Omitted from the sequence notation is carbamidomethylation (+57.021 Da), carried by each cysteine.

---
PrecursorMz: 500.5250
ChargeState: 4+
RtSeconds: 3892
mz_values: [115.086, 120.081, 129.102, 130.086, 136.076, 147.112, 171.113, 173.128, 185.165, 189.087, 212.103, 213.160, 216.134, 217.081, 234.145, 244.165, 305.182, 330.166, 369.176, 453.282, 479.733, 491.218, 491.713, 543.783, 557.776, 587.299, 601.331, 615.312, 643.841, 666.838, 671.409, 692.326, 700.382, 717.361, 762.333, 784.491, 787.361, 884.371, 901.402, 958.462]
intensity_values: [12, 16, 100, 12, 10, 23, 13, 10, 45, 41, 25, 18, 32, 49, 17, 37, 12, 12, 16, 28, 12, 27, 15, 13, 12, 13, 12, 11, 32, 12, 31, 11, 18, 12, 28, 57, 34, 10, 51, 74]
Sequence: KPNIITSLELKPEEMEK
Estimated confidence: 90%
Calculated monoisotopic mass: 1998.0707 Da; Share of listed intensity explained: 23%; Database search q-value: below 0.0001; Measured neutral mass: 1998.071 Da; Stretches of unproven order: K1-I4, S7-K11, P12-E16
Fragment ions: 129.102: y1-H2O, 130.086: y1-NH3, 147.112: y1, 453.282: b4, 557.776: y9-H2O++, 666.838: y11++, 717.361: y12++, 762.333: y6

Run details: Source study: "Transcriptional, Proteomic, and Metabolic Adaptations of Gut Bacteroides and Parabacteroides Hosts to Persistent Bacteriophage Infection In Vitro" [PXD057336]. Enzymatic digestion was performed using trypsin. The fragmentation method was HCD, and the measurements were made on Orbitrap Exploris 480.